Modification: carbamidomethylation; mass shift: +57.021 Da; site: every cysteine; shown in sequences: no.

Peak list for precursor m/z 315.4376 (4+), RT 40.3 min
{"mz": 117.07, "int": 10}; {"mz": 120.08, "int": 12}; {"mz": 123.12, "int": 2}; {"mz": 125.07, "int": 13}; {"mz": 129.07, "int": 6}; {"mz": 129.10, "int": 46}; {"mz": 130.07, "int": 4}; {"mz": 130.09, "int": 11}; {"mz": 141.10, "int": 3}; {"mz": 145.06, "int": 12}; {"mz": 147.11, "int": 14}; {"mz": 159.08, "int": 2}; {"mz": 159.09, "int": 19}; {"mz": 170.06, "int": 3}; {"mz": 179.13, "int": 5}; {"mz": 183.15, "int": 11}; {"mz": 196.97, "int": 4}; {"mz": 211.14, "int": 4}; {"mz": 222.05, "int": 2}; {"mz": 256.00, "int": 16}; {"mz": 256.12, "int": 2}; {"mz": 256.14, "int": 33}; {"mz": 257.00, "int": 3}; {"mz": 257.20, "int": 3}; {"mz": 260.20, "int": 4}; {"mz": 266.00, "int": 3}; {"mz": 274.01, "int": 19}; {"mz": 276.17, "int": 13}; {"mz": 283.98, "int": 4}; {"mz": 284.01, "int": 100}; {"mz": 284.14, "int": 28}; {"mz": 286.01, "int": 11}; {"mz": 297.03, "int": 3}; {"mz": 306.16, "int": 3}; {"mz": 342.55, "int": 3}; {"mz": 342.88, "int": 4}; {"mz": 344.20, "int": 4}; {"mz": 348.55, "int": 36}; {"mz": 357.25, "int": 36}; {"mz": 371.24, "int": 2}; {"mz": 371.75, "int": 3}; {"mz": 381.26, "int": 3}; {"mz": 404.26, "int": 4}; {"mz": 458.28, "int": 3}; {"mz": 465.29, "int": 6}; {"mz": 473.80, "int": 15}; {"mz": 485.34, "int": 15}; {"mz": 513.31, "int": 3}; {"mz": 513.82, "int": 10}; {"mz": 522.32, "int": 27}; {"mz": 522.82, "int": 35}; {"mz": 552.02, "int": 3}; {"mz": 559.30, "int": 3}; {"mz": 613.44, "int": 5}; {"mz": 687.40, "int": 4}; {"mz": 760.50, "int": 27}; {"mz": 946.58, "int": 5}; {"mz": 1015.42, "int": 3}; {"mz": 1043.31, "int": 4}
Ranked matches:
1. SGAPWFKKPLK [0.99]
Molecular formula: C62H95N15O13
Bond coverage: 9 of 10
Protein's organism: Homo sapiens
Order taken from the database: S1-G2
Fragment matches:
117.07 a2
120.08 imm F
129.10 y1-H2O
130.09 y1-NH3
145.06 b2
147.11 y1
159.09 imm W
179.13 y3²⁺
260.20 y2
348.55 y8³⁺
357.25 y3
404.26 internal-FKK
465.29 y7-NH3²⁺
473.80 y7²⁺
485.34 y4
522.32 y8²⁺
522.82 y8²⁺ 13C
559.30 internal-PWFK
613.44 y5
687.40 internal-PWFKK
760.50 y6
946.58 y7

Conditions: Species sampled: Homo sapiens. The peptides come from proteins digested with trypsin. The data were collected using HCD fragmentation.